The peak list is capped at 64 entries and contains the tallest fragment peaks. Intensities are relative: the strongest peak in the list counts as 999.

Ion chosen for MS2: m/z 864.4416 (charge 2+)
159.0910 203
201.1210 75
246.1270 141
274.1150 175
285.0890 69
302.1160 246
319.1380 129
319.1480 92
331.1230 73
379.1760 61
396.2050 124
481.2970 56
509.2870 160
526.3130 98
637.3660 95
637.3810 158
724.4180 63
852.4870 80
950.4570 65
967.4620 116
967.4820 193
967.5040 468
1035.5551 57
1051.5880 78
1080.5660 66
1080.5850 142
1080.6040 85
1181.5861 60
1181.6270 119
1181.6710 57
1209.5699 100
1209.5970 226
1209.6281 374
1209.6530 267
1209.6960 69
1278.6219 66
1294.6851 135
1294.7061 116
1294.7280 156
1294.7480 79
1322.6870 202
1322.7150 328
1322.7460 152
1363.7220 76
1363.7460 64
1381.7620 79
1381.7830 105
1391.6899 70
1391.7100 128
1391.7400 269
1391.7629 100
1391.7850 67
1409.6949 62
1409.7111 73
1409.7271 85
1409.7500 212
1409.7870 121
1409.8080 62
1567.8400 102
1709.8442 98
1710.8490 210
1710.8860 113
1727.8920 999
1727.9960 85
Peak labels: 319.1380 -> y2, 396.2050 -> b3, 509.2870 -> b4, 637.3810 -> b5, 724.4180 -> b6, 852.4870 -> b7, 967.5040 -> b8, 1080.5850 -> b9, 1209.6281 -> b10, 1322.7150 -> b11, 1409.7271 -> b12, 302.1160 -> y2-NH3, 379.1760 -> b3-NH3, 1391.7400 -> b12-H2O, 1181.6270 -> a10, 1727.8920 -> parent, 159.0910 -> immonium W
Candidate: [Gln->pyro-Glu]-QQRLKSQDLELSWN
Confidence in the match: 99%
Alternative assignments: nothing close
PTMs: cyclisation to pyroglutamate on the N-terminus
Explained intensity: 44%
Taxon: Homo sapiens
Measured neutral mass: 1726.869 Da

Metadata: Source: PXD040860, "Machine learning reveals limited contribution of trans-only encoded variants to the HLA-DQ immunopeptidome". The sample derives from Homo sapiens. The sample: run type: fraction series; strain: IHW09090; material: HLA-homozygous B lymphoblastoid cells; medium: RPMI with 15% fetal bovine serum and sodium pyruvate; extract: HLA-DQ-bound peptides (SPVL3 antibody affinity eluate); fraction: RP-HPLC fraction 22. No protease step here; the peptides were measured undigested. Instrument = TripleTOF 5600.